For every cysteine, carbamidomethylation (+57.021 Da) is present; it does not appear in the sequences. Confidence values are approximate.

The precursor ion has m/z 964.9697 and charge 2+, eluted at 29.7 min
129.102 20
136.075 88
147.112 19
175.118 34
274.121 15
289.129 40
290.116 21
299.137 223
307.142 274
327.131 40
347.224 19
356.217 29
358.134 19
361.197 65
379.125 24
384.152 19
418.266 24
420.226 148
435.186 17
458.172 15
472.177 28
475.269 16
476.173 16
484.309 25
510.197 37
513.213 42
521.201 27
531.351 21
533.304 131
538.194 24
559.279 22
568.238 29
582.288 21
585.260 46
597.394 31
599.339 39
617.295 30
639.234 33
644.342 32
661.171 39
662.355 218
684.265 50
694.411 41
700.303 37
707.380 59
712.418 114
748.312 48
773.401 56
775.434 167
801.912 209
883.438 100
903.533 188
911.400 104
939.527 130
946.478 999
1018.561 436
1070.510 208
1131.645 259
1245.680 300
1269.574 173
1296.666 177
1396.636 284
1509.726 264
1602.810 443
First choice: YYGGNENIDKIELLCK
Certainty: 99%
Mods: only the fixed ones | Molecular formula: C85H133N21O28S | Matched intensity: 61% | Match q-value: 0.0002 | Residues the ladder does not order: G4-E6
Fragment assignments: [(129.102, "y1-H2O"), (136.075, "imm(Y)"), (147.112, "y1"), (274.121, "internal-LC"), (290.116, "y2-NH3"), (299.137, "a2"), (307.142, "y2"), (327.131, "b2"), (356.217, "internal-IEL"), (358.134, "internal-NEN"), (384.152, "b3"), (420.226, "y3"), (484.309, "internal-KIEL"), (533.304, "y4"), (538.194, "b5-NH3"), (644.342, "y5-H2O"), (662.355, "y5"), (684.265, "b6"), (773.401, "y13++"), (775.434, "y6"), (801.912, "y14++"), (883.438, "y15++"), (903.533, "y7"), (911.400, "b8"), (1018.561, "y8"), (1131.645, "y9"), (1245.680, "y10"), (1396.636, "b12"), (1509.726, "b13"), (1602.810, "y14")]

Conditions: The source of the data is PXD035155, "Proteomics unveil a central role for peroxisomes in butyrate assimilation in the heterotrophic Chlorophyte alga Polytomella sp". Derived from Polytomella sp. SAG 198.80. Recorded for this sample: strain: SAG 198.80; material: cells; medium: HAP medium with acetate (1 gC/L); time: exponential growth phase. Digestion of the proteins employed trypsin. Measured on Q Exactive HF.